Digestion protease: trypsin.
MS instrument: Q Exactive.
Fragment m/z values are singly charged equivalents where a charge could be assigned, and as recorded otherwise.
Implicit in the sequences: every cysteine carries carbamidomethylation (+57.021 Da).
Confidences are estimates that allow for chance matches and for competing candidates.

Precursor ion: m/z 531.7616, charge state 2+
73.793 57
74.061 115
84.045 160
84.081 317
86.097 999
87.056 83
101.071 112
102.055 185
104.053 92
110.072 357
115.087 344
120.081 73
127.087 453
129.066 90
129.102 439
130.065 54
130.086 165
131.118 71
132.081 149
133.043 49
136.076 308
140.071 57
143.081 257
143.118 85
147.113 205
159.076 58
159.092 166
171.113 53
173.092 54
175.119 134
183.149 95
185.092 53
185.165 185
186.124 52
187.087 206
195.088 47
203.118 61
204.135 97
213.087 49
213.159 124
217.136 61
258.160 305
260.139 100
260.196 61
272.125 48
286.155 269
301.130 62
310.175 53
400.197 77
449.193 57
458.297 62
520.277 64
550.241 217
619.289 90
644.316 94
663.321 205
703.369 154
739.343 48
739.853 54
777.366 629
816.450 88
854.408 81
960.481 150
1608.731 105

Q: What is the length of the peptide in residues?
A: The peptide is 8 residues long.

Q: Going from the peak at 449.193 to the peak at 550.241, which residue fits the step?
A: The step is 101.048; threonine (T) has residue mass 101.048 and matches it.

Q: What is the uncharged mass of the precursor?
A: Taking the proton mass 1.00728 off the m/z and then multiplying by 2 gives 1061.509 Da.

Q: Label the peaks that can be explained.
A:
74.061: Imm-T
86.097: Imm-L/I
87.056: Imm-N
133.043: Imm-C(cam)
159.092: Imm-W
175.119: y1
258.160: a2
286.155: b2
400.197: b3
449.193: y3
550.241: y4
663.321: y5
777.366: y6

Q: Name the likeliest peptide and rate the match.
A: VWNLTNCR
Confidence: 99%
Could also be: nothing close

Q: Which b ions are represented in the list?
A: b2 and b3.

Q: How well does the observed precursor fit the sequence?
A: The theoretical value, m/z 531.7611, yields a relative error of +0.9 ppm.

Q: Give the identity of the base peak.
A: The ion at m/z 86.097 is Imm-L/I, corresponding to the immonium ion of leucine or isoleucine.

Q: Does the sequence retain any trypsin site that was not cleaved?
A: None were missed.